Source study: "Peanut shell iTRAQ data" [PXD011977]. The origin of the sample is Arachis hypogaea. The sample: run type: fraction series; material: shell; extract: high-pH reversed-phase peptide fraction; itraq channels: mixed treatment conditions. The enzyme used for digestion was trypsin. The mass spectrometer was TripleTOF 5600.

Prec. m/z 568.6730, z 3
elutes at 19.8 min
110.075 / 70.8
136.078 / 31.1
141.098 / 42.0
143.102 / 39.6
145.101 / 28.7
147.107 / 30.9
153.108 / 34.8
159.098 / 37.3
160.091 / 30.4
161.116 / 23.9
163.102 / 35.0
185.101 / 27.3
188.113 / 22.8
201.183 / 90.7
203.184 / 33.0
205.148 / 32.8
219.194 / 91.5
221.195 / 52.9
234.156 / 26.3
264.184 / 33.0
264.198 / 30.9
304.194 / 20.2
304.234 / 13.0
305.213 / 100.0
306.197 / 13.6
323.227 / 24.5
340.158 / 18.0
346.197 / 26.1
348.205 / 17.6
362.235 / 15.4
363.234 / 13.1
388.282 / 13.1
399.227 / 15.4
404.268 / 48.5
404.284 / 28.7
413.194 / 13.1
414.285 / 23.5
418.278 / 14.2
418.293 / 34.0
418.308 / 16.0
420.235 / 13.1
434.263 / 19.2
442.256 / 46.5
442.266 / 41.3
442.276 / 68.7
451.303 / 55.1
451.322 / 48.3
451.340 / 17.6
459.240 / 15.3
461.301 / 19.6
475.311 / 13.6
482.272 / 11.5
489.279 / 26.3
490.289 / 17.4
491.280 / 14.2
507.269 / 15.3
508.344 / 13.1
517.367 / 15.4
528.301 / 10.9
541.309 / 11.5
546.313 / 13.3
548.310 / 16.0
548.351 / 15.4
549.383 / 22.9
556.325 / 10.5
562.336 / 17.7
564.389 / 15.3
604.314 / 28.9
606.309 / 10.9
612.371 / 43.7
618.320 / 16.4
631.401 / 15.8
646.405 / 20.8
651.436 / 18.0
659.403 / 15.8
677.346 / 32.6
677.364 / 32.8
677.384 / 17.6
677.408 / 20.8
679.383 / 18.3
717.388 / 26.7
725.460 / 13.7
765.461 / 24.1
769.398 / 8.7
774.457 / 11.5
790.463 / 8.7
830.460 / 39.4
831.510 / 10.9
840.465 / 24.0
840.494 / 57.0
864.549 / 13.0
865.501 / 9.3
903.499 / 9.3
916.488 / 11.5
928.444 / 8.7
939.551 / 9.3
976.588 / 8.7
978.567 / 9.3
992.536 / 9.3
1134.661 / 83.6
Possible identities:
1. (itraq8)-HIGIDVNSIK(itraq8) - 90%
PTMs: an iTRAQ 8-plex tag on the N-terminus and an iTRAQ 8-plex tag on K10 | Mass error: -12.9 ppm | Backbone bonds with an ion: 7 of 9 | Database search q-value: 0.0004 | Order not shown by the fragments: I2-G3, S8-I9
Peak assignments: [(305.213, "tag ion"), (442.276, "b1"), (840.494, "b5"), (451.322, "y1"), (612.371, "b3"), (651.436, "y3"), (490.289, "y6++"), (725.460, "b4"), (363.234, "b4++"), (864.549, "y5"), (939.551, "b6")]